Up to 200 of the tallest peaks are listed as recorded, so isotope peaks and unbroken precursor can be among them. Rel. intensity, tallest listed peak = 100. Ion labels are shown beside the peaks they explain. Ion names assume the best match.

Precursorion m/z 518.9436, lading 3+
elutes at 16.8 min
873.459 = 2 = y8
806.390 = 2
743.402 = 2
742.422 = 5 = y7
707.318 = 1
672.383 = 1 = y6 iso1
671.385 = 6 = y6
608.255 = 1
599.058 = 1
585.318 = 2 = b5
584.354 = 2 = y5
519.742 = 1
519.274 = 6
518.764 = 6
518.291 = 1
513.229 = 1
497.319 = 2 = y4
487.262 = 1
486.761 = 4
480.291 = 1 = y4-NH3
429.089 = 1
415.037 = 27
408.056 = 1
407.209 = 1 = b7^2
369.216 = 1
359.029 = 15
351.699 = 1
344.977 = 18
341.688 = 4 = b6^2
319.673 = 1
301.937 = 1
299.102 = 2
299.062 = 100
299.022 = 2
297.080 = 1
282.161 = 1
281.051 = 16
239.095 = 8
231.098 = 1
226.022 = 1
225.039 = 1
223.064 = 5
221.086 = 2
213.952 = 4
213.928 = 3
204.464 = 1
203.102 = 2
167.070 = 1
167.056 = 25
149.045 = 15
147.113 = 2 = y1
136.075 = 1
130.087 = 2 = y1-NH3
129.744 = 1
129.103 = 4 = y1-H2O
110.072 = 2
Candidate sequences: {"AQRQTPMASSPRPK": "high, 90%"}
Elemental formula: C64H111N23O20S
Calculated mass: 1553.8096 Da
Precursor mass error: -0.4 ppm
Explained intensity: 11%
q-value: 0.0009
Source protein: Heterochromatin protein 1-binding protein 3 (Hp1bp3, Q3TEA8)
Residues: 149-162
Protein's organism: Mus musculus
Measured neutral mass: 1553.809 Da

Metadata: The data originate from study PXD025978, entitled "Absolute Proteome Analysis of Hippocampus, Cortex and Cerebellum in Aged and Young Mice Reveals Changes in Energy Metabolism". Species of origin: Mus musculus. Sample conditions: strain: C57BL/10J; extract: SDS lysate, MED FASP LysC and trypsin digest. Digestion: trypsin. Measured on Q Exactive HF (HCD).